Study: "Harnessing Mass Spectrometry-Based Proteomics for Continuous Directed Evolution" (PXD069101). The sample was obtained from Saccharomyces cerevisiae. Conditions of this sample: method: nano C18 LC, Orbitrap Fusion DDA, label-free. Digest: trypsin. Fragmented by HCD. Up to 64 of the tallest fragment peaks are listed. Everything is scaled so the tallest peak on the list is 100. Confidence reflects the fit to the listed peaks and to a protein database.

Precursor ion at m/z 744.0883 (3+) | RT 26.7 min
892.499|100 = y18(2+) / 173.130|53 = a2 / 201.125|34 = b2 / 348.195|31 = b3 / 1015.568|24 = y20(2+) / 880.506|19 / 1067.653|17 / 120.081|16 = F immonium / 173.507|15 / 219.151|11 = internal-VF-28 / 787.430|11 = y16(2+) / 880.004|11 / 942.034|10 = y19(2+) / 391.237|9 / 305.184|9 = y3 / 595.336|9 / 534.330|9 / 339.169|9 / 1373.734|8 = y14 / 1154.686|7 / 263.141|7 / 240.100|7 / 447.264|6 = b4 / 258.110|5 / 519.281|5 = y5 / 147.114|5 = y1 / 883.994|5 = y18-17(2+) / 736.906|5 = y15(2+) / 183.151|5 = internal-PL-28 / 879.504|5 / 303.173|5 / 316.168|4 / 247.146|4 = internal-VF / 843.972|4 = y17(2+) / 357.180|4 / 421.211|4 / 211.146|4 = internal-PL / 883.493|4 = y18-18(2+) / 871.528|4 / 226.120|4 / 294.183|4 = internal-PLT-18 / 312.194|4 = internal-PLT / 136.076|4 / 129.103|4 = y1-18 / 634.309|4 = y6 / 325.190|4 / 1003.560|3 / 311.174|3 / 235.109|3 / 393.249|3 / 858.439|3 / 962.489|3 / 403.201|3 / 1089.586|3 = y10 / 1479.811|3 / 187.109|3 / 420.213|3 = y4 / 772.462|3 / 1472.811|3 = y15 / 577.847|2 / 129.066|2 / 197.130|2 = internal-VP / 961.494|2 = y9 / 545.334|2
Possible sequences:
1. TVFVPLTVGGGIKDIVDVDGTK (99%)
Mods: none
Error: +7.8 ppm
Backbone bonds with an ion: 14 of 21
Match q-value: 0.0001
Protein match: Imidazole glycerol phosphate synthase hisHF (HIS7, P33734)
Residues: 322-343
Organism: Saccharomyces cerevisiae
Neutral mass: 2229.243 Da
Order not shown by the fragments: T1-V2, G9-I12, D14-V16, G20-T21